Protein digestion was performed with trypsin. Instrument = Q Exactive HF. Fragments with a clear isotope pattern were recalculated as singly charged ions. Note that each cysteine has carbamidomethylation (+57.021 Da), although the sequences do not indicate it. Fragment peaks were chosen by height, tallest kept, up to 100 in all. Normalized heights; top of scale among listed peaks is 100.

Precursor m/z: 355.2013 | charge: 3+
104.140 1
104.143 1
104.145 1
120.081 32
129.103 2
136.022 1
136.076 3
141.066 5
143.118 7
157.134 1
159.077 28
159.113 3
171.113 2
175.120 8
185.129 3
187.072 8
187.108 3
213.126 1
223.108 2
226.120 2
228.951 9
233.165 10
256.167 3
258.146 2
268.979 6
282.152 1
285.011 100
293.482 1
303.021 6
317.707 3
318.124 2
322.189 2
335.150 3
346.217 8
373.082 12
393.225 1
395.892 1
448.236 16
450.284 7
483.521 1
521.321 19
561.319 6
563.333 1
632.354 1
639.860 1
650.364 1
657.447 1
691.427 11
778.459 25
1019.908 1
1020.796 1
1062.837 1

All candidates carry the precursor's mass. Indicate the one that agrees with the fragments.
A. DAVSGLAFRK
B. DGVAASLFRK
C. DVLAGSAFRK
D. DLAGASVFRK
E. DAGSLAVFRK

Pick A, DAVSGLAFRK.

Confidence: near certain
Peak annotations:
Imm-F: 120.081
y1-H2O: 129.103
a2: 159.077
b2: 187.072
a3: 258.146
y5++: 317.707
y6++: 346.217
y3: 450.284
y4: 521.321
y6: 691.427
y7: 778.459